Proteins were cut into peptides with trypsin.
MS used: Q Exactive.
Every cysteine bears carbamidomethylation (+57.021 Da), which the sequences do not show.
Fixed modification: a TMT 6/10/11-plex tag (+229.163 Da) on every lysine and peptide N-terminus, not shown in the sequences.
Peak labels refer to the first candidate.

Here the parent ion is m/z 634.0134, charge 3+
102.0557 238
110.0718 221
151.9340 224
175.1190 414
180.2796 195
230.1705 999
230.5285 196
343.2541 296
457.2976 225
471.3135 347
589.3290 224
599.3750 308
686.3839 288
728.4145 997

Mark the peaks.
230.17 [intact tag], 728.41 [b4], 175.12 [y1], 471.31 [b2], 599.38 [b3], 343.25 [b1], 686.38 [y6], 102.06 [imm(E)], 589.33 [y5]

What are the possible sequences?
IQQEIATSNPLVSDR (99%)

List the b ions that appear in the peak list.
b1, b2, b3 and b4.

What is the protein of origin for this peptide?
Ubiquitin thioesterase (otub1b, F6P1A9), residues 32 to 46.

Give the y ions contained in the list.
y1, y5 and y6.

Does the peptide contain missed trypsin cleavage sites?
None present.